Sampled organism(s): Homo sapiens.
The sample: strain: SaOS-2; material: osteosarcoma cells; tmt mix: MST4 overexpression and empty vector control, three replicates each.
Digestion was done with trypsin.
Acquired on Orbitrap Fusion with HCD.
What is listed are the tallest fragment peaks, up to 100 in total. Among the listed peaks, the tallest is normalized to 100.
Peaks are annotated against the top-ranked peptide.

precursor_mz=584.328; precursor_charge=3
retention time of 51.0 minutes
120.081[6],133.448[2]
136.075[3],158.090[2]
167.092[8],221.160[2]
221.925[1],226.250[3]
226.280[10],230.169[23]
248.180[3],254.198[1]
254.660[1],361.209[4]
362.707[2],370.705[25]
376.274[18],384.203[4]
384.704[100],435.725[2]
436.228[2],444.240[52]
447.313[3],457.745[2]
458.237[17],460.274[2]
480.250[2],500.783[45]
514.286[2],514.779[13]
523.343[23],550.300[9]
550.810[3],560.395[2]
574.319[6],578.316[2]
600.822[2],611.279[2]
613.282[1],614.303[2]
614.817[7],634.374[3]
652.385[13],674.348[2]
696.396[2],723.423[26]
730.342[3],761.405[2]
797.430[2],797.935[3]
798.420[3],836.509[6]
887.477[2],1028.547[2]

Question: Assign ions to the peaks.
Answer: imm. F at 120.08 | cleaved tag at 230.17 | b1+ at 361.21 | y1+ at 376.27 | b4++ at 384.70 | b5++ at 458.24 | b2+ at 460.27 | b6++ at 514.78 | y2+ at 523.34 | b7++ at 550.30 | b3+ at 574.32 | p-H2O+++ at 578.32 | b8++ at 614.82 | y3-H2O+ at 634.37 | y3+ at 652.39 | y4+ at 723.42 | y5+ at 836.51 | b6+ at 1028.55

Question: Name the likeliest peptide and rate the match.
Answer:
1. (tmt)-MVNH(cam)FIAEFK(tmt) 90%

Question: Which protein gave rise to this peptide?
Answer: Heat shock cognate 71 kDa protein (HSPA8, P11142), residues 237 to 246.

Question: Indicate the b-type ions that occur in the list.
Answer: b1, b2, b3, b4, b5, b6, b7 and b8.

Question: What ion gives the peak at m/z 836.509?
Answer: The peak at m/z 836.509 belongs to y5+, i.e. the last 5 residues (IAEFK), charge 1+.

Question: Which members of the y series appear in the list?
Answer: y1, y2, y3, y4 and y5.